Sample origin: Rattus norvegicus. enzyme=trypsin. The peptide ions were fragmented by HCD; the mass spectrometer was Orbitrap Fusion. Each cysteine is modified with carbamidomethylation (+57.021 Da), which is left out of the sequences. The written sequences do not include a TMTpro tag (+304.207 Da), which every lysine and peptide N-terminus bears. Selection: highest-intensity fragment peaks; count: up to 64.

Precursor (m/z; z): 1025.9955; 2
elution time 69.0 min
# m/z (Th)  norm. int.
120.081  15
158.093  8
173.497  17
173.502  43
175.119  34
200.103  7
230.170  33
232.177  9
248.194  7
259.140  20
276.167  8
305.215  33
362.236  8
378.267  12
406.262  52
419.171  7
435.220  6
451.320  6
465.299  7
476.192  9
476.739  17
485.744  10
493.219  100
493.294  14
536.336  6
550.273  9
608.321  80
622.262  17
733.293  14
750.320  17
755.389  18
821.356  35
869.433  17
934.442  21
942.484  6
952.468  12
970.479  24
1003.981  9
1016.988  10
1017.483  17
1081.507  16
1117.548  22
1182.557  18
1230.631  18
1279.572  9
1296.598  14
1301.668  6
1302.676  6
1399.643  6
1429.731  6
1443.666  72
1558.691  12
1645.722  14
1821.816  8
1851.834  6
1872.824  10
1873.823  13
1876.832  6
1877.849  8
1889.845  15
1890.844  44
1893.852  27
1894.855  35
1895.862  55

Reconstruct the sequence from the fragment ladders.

For precursor m/z 1025.9955 and charge 2+: neutral mass 2049.976 Da.

The y-ion series, read from the C-terminus, with a start of 19.018 (water plus a proton):
y1 175.119: +156.101 = R
y2 276.167: +101.048 = T
y4 493.219: +217.052 = maybe C(+57.02) + G; order not shown
y5 622.262: +129.043 = E
y6 750.320: +128.058 = Q
y7 821.356: +71.036 = A
y8 934.442: +113.086 = L/I
y9 1081.507: +147.065 = F
y10 1182.557: +101.050 = T
y11 1296.598: +114.041 = N
y12 1443.666: +147.068 = F
y13 1558.691: +115.025 = D
y14 1645.722: +87.031 = S
From the final y ion to the whole peptide (MH+): 405.26 = T with the terminal +304.21

b ions: N-terminus first, starting mass one proton (1.007):
b1 406.262: +405.255 = T with the terminal +304.21
b2 493.294: +87.032 = S
b3 608.321: +115.027 = D
b4 755.389: +147.068 = F
b5 869.433: +114.044 = N
b6 970.479: +101.046 = T
b7 1117.548: +147.069 = F
b8 1230.631: +113.083 = L/I
b9 1301.668: +71.037 = A
b10 1429.731: +128.063 = Q

The steps fix TSDFNTFLAQE<gap 217.052>TR, where a mass stands for residues that they leave open. Read L as L or I.

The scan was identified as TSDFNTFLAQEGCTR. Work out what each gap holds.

Gap 217.052 -> GC(+57.02) (217.052)
Whole peptide: calculated 2049.975 Da, measured 2049.976.

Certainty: very strong, 99%
Assigned peaks:
175.119,y1
276.167,y2
493.219,y4
622.262,y5
750.320,y6
821.356,y7
934.442,y8
1081.507,y9
1182.557,y10
1296.598,y11
1443.666,y12
1558.691,y13
1645.722,y14
406.262,b1
493.294,b2
608.321,b3
755.389,b4
869.433,b5
970.479,b6
1117.548,b7
1230.631,b8
1301.668,b9
1429.731,b10
158.093,y1-NH3
259.140,y2-NH3
419.171,y3-NH3
476.192,y4-NH3
733.293,y6-NH3
1279.572,y11-NH3
952.468,b6-H2O
378.267,a1
465.299,a2
942.484,a6
1016.988,precursor-H2O(2+)
1017.483,precursor-NH3(2+)
200.103,internal-AQ
120.081,immonium F
305.215,cleaved tag
1302.676,b9 13C